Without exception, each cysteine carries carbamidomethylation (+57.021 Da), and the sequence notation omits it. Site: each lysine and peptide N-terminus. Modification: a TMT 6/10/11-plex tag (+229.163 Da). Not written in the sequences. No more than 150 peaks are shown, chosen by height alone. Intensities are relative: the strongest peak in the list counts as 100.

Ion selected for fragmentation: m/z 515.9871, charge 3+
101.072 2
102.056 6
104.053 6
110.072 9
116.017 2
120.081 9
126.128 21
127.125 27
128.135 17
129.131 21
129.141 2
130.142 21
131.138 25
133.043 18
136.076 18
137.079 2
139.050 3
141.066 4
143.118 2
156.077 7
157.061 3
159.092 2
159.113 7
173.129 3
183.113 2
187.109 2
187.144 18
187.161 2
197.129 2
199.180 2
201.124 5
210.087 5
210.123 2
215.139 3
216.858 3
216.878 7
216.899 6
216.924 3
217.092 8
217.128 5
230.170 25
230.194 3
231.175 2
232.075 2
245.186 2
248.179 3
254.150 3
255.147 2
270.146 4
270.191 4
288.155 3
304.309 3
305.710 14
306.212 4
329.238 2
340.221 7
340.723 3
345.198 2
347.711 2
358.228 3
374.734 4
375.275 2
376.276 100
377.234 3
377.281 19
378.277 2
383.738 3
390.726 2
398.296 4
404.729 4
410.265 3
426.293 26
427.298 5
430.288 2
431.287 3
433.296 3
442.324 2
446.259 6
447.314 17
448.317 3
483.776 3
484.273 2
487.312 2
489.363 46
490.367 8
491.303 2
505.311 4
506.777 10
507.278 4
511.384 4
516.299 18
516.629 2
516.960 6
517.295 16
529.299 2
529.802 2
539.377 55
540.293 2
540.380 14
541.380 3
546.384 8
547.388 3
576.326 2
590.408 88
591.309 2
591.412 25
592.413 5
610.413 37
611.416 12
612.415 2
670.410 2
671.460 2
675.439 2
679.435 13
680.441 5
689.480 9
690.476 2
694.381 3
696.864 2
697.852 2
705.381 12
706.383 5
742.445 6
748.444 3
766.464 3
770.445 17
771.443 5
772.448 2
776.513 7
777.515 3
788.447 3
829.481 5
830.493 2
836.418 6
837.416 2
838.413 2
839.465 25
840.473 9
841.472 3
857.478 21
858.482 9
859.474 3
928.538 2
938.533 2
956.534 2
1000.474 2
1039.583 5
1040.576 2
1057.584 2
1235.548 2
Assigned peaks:
  126.128 reporter ion
  127.125 reporter ion
  128.135 reporter ion
  129.131 reporter ion
  129.141 reporter ion
  130.142 reporter ion
  131.138 reporter ion
  133.043 C(cam) immonium
  159.113 internal-SV-CO
  173.129 internal-VT-CO
  183.113 internal-VT-H2O
  187.109 internal-SV
  187.144 internal-TI-CO
  197.129 internal-TI-H2O
  201.124 internal-VT
  215.139 internal-TI
  230.170 cleaved tag
  231.175 cleaved tag isotope
  232.075 internal-AC
  245.186 y2++
  270.146 internal-SVT-H2O
  288.155 internal-SVT
  376.276 y1
  377.281 y1 isotope
  398.296 a2
  426.293 b2
  427.298 b2 isotope
  489.363 y2
  490.367 y2 isotope
  511.384 a3
  539.377 b3
  540.380 b3 isotope
  541.380 b3 2nd isotope
  590.408 y3
  591.412 y3 isotope
  592.413 y3 2nd isotope
  610.413 b4
  611.416 b4 isotope
  612.415 b4 2nd isotope
  671.460 y4-H2O
  689.480 y4
  742.445 a5
  770.445 b5
  771.443 b5 isotope
  772.448 b5 2nd isotope
  776.513 y5
  777.515 y5 isotope
  829.481 a6
  839.465 b6-H2O
  840.473 b6-H2O isotope
  841.472 b6-H2O 2nd isotope
  857.478 b6
  858.482 b6 isotope
  938.533 b7-H2O
  956.534 b7
  1039.583 b8-H2O
  1057.584 b8
Best match: PVIACSVTIK - 99%
Elemental formula: C64[13C]8H126N14[15N]2O18S
Explained intensity: 67%
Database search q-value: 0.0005

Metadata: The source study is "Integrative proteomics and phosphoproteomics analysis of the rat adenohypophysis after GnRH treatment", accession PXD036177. Origin (species): Rattus norvegicus. Sample details: material: adenohypophysis; multiplexed conditions: negative control and GnRH (gonadorelin) treated. The protease here was trypsin. The mass spectrometer used was Q Exactive HF, with HCD as the fragmentation method.